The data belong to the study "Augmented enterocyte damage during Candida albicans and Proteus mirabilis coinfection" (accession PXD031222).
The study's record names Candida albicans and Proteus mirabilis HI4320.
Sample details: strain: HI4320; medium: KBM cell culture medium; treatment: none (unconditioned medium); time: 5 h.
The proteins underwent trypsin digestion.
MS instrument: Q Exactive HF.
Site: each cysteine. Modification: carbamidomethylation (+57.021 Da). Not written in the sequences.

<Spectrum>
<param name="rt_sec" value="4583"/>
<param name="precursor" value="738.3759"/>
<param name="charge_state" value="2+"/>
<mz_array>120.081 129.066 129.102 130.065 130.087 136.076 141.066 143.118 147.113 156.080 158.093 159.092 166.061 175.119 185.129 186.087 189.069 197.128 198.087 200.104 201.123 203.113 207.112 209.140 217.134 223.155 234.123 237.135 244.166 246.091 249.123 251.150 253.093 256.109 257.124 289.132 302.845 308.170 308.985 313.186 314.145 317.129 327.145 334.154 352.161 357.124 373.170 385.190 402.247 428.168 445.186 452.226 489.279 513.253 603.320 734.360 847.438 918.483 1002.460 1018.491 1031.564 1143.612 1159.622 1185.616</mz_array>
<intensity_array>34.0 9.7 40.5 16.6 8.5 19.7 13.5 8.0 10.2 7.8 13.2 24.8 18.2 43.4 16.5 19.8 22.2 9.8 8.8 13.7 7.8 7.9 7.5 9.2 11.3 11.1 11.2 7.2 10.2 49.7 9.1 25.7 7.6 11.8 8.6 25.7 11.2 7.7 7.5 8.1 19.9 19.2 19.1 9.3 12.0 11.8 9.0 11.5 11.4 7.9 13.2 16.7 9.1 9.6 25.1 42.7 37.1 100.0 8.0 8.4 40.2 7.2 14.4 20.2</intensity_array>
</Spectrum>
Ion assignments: [(175.119, "y1 +R"), (402.247, "y4 +GGI"), (489.279, "y5 +S"), (603.320, "y6 +N"), (734.360, "y7 +M"), (847.438, "y8 +L"), (918.483, "y9 +A"), (1031.564, "y10 +I"), (1159.622, "y11 +Q"), (189.069, "b2 +MG"), (246.091, "b3 +G"), (317.129, "b4 +A"), (445.186, "b5 +Q"), (158.093, "y1-NH3"), (289.132, "a4"), (129.066, "internal GA"), (185.129, "internal IA"), (186.087, "internal GGA"), (200.104, "internal AQ"), (257.124, "internal GAQ"), (313.186, "internal AQI"), (314.145, "internal GGAQ")]
Sequences that fit:
#1 MGGAQIALMNSGGIR (99%)
PTMs: none; Formula: C60H106N20O19S2; Theoretical neutral mass: 1474.7385 Da; Explained intensity: 51%; Bonds covered: 11 of 14; Species: Proteus mirabilis; Measured neutral mass: 1474.737 Da; Stretches of unproven order: M1-G2, G12-I14